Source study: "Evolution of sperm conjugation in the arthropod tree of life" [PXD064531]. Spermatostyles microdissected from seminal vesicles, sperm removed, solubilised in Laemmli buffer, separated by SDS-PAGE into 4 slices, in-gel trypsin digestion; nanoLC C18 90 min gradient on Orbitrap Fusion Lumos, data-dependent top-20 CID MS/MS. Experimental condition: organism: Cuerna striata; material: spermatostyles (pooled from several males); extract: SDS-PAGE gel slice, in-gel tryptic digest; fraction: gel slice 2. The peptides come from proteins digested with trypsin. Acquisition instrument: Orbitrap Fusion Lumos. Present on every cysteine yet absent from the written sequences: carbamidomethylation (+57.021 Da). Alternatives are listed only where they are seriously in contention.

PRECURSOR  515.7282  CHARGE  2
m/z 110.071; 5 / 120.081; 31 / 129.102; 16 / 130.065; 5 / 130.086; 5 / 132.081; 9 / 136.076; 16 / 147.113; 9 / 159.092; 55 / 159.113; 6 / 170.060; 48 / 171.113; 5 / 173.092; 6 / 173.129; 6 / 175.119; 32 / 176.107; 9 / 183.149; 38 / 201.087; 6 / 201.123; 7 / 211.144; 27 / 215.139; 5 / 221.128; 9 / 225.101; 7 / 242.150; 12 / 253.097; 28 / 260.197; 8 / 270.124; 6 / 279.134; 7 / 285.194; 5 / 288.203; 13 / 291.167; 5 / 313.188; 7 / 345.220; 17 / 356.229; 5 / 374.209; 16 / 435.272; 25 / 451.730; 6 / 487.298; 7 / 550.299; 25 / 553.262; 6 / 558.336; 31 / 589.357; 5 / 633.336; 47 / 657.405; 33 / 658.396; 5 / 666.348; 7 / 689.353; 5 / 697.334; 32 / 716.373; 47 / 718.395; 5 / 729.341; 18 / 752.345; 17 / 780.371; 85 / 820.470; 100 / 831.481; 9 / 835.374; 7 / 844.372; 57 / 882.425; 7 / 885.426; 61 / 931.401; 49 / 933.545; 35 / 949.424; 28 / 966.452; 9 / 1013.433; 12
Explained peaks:
- 120.08: immonium F
- 159.09: immonium W
- 175.12: y1
- 270.12: b2-CH4SO
- 288.20: y2
- 435.27: y3
- 550.30: y4
- 633.34: y5-CH4SO
- 697.33: y5
- 780.37: y6-CH4SO
- 844.37: y6
Candidate: WM(ox)M(ox)DFIR (confidence 0.99)
Monoisotopic mass: 1029.4412 Da | Share of listed intensity explained: 32% | Observed mass: 1029.442 Da | Order taken from the database: none